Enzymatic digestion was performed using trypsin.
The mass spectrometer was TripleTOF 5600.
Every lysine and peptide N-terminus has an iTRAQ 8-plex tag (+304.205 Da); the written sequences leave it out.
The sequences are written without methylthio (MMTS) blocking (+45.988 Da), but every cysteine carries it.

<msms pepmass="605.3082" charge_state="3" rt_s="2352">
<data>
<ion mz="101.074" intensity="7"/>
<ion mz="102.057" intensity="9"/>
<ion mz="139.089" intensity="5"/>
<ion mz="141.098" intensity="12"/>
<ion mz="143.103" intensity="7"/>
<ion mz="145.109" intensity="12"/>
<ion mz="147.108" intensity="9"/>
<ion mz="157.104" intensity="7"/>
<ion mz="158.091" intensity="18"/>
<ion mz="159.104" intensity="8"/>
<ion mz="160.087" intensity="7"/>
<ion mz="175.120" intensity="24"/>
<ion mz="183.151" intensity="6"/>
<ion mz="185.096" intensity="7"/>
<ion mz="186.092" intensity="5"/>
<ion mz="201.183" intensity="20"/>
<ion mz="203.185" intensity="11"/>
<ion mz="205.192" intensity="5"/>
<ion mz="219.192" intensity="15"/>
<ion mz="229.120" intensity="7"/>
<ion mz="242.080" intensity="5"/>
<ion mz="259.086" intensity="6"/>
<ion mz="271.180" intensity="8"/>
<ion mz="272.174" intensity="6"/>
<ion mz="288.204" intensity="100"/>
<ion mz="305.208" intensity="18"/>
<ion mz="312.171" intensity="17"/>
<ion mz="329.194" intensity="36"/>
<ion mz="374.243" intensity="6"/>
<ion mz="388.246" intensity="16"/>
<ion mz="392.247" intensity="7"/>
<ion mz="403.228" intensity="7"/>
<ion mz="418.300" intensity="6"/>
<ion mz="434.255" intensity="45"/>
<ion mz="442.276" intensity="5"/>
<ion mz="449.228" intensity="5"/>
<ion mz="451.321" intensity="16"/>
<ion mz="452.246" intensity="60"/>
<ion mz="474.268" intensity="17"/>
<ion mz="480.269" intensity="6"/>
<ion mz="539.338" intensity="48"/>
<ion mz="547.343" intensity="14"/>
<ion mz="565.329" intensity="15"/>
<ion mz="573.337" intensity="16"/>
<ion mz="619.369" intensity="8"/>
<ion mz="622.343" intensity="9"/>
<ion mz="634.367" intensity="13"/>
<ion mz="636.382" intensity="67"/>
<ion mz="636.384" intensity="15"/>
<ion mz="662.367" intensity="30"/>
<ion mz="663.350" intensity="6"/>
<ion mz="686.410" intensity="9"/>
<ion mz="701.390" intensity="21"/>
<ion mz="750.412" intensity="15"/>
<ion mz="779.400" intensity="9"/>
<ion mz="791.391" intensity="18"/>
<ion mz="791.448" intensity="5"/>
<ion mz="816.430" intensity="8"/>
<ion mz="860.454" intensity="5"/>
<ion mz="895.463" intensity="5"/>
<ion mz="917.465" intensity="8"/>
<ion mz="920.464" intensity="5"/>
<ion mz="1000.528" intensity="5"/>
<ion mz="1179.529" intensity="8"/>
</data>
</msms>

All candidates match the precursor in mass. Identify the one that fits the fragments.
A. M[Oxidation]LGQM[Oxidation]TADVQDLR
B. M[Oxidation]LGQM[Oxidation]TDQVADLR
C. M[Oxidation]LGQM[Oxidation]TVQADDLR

Option: B; peptide: M[Oxidation]LGQM[Oxidation]TDQVADLR. A count of matched b and y ions gives 9 for A, 12 for B and 9 for C.

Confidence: 0.99
Matched peaks: 175.120 y1, 288.204 y2, 403.228 y3, 474.268 y4, 573.337 y5, 701.390 y6, 816.430 y7, 917.465 y8, 452.246 b1, 565.329 b2, 622.343 b3, 750.412 b4, 158.091 y1-17, 271.180 y2-17, 229.120 y4-17(2+), 686.410 b4-64
Further peaks fit a co-eluting peptide: ELDEEGSDPPLPGR (3+), giving 329.194 y3, 442.276 y4, 636.382 y6, 662.367 b3, 895.463 y9, 1179.529 b8